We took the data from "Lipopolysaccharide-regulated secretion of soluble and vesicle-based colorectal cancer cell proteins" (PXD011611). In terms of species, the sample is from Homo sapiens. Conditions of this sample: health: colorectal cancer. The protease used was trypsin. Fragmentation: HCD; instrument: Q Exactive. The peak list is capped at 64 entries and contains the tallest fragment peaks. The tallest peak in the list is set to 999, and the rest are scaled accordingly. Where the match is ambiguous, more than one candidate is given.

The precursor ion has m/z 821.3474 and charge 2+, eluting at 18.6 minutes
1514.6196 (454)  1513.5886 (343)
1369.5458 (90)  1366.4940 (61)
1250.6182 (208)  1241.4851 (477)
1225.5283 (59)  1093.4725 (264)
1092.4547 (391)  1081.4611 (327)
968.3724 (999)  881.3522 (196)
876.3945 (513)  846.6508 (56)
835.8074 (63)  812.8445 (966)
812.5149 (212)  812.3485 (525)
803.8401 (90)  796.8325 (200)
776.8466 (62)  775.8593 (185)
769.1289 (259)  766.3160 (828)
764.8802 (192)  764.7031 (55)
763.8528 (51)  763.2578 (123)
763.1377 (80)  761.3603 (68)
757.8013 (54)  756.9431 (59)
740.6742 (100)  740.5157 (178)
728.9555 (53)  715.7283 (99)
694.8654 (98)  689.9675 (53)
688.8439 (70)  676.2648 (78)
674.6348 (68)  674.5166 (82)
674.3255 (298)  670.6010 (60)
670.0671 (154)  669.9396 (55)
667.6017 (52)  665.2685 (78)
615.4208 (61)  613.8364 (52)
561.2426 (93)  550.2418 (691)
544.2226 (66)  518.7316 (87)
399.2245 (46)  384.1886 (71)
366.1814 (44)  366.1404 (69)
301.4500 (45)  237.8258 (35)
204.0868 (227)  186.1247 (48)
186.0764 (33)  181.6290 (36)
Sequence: KGSQC(cam)LSDTDC(cam)NTR
Chance of being right: 90%
Modified residues: carbamidomethylation on C5 and carbamidomethylation on C11
Formula: C61H104N22O27S2
Matched intensity: 61%
Bonds covered: 10 of 13
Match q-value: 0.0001
From protein: Dickkopf-related protein 4 (DKK4, Q9UBT3)
Order taken from the database: C11-R14
Peak assignments: 968.3724 = y8, 812.8445 = precursor-17^2, 766.3160 = y6, 550.2418 = y4, 812.3485 = precursor-18^2, 876.3945 = b8, 1241.4851 = y10, 1092.4547 = b10, 1513.5886 = y13, 1081.4611 = y9, 674.3255 = b6, 881.3522 = y7, 561.2426 = b5, 1369.5458 = y11, 665.2685 = y5, 676.2648 = y11-18^2, 384.1886 = b4-17, 761.3603 = b7, 544.2226 = b5-17, 186.1247 = b2